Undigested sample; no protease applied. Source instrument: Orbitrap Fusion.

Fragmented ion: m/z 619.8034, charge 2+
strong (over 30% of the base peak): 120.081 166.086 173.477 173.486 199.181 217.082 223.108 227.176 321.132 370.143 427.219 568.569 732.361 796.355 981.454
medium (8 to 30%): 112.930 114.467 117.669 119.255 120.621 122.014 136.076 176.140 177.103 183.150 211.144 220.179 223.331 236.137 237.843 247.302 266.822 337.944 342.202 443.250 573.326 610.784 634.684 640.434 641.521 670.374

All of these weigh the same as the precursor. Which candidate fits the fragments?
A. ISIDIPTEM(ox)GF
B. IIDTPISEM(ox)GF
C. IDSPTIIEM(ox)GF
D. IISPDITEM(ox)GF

The answer is B, IIDTPISEM(ox)GF. Matched b and y ions stand at 3 for A, 7 for B, 3 for C and 4 for D.

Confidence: firm
Annotation: 120.081 imm(F); 166.086 y1; 199.181 a2; 223.108 y2; 227.176 b2; 342.202 b3; 370.143 y3; 427.219 int. IDTP; 443.250 b4; 732.361 y7-CH4SO; 796.355 y7